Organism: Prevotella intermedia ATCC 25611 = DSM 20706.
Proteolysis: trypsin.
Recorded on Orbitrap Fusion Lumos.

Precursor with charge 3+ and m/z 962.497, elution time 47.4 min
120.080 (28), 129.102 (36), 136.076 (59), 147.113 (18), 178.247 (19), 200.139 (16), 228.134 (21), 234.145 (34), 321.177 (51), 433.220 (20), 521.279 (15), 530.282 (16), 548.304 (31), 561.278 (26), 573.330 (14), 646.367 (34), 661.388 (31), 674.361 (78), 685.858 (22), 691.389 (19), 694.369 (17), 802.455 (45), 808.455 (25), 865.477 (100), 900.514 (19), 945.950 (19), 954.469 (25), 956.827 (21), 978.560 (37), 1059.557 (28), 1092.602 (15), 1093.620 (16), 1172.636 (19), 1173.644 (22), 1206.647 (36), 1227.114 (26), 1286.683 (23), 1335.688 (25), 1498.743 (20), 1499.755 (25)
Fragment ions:
* 147.113 = y1
* 234.145 = y2
* 321.177 = y3
* 548.304 = y5
* 661.388 = y6
* 808.455 = y7
* 865.477 = y8
* 978.560 = y9
* 1092.602 = y10
* 1206.647 = y11
* 1335.688 = y12
* 1498.743 = y13
* 433.220 = b3
* 561.278 = b4
* 674.361 = b5
* 802.455 = b6
* 1059.557 = b8
* 530.282 = b8^2
* 1172.636 = b9
* 1286.683 = b10
* 694.369 = b11^2
* 954.469 = b15^2
* 129.102 = y1-H2O
* 521.279 = b8-H2O^2
* 685.858 = b11-NH3^2
* 945.950 = b15-NH3^2
* 646.367 = a5
* 956.827 = prec-NH3^3
* 200.139 = internal IN-CO
* 228.134 = internal IN
* 120.080 = immonium F
* 136.076 = immonium Y
* 1173.644 = b9 M+1
* 1499.755 = y13 M+1
Top hit: RFEQLKQEINTYENNLGFLNISSK
Probability: 0.99
Elemental formula: C128H201N35O41
Calculated mass: 2884.4719 Da